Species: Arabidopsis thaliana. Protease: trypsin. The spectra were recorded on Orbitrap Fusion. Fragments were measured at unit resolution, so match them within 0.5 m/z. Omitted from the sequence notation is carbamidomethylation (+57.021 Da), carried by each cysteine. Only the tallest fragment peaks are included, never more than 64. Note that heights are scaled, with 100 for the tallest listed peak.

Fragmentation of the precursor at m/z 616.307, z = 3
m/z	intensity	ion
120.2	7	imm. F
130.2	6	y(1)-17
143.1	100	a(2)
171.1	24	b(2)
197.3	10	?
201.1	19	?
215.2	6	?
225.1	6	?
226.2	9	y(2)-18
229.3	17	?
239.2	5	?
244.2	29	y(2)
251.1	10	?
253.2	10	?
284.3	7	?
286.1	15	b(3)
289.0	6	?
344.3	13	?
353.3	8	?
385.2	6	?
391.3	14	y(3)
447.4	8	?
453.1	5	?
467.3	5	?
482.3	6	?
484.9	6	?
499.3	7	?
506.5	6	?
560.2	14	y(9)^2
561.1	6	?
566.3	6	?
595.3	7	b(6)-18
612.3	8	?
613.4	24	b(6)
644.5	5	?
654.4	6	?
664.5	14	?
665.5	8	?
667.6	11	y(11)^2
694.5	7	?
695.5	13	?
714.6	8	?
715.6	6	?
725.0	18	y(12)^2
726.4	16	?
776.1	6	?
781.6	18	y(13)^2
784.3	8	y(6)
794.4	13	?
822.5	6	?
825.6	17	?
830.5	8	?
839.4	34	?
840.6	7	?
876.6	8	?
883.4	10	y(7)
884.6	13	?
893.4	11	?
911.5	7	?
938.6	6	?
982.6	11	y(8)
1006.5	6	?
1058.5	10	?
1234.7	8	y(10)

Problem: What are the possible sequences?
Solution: GLDLDVDHVVMFDFPK - 0.99

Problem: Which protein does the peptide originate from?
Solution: DEAD-box ATP-dependent RNA helicase 39 (RH39, Q56X76), residues 435 to 450.

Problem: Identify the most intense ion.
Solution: m/z: 143.1 | Ion: a(2) | Description: the first 2 residues (GL), charge 1+, minus CO